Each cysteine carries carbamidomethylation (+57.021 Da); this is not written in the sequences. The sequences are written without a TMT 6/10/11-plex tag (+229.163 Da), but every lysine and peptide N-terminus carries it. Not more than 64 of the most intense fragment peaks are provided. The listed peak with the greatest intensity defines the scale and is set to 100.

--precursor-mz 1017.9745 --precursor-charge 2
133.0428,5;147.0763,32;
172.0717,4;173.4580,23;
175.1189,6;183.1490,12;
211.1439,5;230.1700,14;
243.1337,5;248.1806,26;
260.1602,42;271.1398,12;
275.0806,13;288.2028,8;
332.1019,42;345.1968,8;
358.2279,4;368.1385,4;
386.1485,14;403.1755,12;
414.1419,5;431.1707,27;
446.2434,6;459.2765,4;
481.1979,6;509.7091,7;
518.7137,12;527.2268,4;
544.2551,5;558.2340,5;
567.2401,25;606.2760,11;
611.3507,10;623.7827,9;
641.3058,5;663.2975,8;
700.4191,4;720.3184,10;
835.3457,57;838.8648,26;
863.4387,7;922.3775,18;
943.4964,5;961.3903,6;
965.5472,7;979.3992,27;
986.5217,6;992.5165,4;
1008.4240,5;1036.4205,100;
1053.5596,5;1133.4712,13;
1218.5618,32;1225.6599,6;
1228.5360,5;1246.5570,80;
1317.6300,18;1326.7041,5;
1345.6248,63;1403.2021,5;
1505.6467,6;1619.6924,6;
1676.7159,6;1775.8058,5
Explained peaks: y1 +Q = 147.0763; y2 +L = 260.1602; b1 +D = 345.1968; b2 +T = 446.2434; b3 +C = 606.2760; b4 +G = 663.2975; b5 +G = 720.3184; b6 +D = 835.3457; b7 +S = 922.3775; b8 +G = 979.3992; b9 +G = 1036.4205; b10 +P = 1133.4712; b11 +L = 1246.5570; b12 +V = 1345.6248; b13 +C = 1505.6467; b14 +N = 1619.6924; b15 +G = 1676.7159; y2-17 = 243.1337; b8-18 = 961.3903; b11-18 = 1228.5360; a9 = 1008.4240; a11 = 1218.5618; a12 = 1317.6300; int NG = 172.0717; int PL-28 = 183.1490; int PL = 211.1439; int NGV = 271.1398; int CN = 275.0806; int CNG = 332.1019; int VCNG = 431.1707; int PLVCNG = 641.3058; immonium C(cam) = 133.0428; tag ion = 230.1700
Leading candidate: DTCGGDSGGPLVCNGVLQ (0.99)
Modified residues: only the fixed ones; Precursor error: -0.2 ppm; Share of listed intensity explained: 72%; Protein: Kallikrein-2 (KLK2, P20151); Position in protein: 207-224; Protein's organism: Homo sapiens; Neutral mass: 2033.934 Da; Cleavage: one end was not made by the enzyme

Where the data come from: Sampled organism(s): Homo sapiens. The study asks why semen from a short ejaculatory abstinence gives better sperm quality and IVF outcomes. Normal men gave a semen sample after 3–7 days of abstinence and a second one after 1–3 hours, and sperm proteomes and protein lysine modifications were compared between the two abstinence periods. The sample: material: sperm from semen; clinical group: normal. Peptides were produced with trypsin as the protease. For these measurements the instrument was Orbitrap Fusion and fragmentation was done by HCD.